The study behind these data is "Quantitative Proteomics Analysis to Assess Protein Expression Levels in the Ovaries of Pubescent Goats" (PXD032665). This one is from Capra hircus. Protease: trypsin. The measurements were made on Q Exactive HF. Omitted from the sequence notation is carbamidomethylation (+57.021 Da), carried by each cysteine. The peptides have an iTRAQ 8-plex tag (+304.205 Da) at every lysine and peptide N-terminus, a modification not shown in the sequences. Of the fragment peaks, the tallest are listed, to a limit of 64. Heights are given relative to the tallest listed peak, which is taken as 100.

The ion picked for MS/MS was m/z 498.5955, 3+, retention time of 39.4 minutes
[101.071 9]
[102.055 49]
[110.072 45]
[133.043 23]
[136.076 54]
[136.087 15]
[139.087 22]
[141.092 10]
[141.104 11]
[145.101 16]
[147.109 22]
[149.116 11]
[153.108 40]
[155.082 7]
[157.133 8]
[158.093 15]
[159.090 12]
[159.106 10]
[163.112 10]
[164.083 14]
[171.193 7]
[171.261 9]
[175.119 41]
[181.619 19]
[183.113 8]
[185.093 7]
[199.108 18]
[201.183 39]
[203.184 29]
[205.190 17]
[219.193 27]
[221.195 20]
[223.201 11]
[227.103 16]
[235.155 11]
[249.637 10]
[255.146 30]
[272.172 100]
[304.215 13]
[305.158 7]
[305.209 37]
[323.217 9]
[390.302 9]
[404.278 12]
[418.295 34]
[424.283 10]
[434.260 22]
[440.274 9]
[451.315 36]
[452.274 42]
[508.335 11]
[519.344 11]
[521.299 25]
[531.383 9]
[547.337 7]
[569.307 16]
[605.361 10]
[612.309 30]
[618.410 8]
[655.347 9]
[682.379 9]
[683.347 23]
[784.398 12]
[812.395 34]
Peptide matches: {"FCAELAPEPR": 0.99}
Modified residues: only the fixed ones | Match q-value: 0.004 | Source protein: UDP-N-acetylglucosamine pyrophosphorylase 1 like 1 (UAP1L1, A0A452EB22) | Protein positions: 22-31 | Protein's organism: Capra hircus | Measured neutral mass: 1492.765 Da | Order not fixed by the main ion series: P7-E8
Ions assigned:
| m/z | ion |
|---|---|
| 272.172 | y2 |
| 102.055 | imm. E |
| 452.274 | b1 |
| 175.119 | y1 |
| 812.395 | b4 |
| 255.146 | y2-NH3 |
| 612.309 | b2 |
| 133.043 | imm. C(cam) |
| 683.347 | b3 |
| 569.307 | y5 |
| 158.093 | y1-NH3 |
| 784.398 | a4 |
| 249.637 | y4++ |
| 424.283 | a1 |
| 682.379 | y6 |
| 655.347 | a3 |